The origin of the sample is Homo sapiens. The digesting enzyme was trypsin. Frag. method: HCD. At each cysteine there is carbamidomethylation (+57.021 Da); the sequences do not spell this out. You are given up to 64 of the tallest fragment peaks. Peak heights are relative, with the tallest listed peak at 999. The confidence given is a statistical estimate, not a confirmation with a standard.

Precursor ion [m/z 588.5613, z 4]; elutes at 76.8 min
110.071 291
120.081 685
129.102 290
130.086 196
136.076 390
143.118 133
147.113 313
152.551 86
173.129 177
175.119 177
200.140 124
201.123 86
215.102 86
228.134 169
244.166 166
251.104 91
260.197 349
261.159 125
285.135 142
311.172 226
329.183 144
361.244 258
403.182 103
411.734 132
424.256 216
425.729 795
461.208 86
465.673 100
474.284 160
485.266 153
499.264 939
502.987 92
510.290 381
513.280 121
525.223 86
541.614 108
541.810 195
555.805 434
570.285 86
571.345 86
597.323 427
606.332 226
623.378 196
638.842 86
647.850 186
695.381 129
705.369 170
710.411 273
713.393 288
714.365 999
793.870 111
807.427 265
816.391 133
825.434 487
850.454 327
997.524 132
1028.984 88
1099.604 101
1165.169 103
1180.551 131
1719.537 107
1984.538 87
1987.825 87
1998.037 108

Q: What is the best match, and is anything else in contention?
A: GRGELVTHFLTTDVDSLSYLK
Conf.: 99%
Close rivals: none found

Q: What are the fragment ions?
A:
ion	m/z
y1	147.113
y2	260.197
y4	510.290
y5	623.378
y6	710.411
y7	825.434
b5	513.280
b7	713.393
b8	850.454
b8++	425.729
b9	997.524
b9++	499.264
b10++	555.805
b11++	606.332
b13++	714.365
y1-H2O	129.102
y1-NH3	130.086
y7-H2O	807.427
b7-H2O	695.381
b11-H2O++	597.323
b12-H2O++	647.850
b13-H2O++	705.369
int(VT-CO)	173.129
int(VT)	201.123
int(DV)	215.102
int(SY)	251.104
int(FL)	261.159
int(HF)	285.135
int(DSLS)	403.182
immonium H	110.071
immonium F	120.081
immonium Y	136.076

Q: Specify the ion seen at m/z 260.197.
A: mz=260.197; ion=y2; description=the last 2 residues (LK), charge 1+

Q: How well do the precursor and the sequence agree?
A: Referenced to the computed m/z of 588.5615, the error is -0.3 ppm.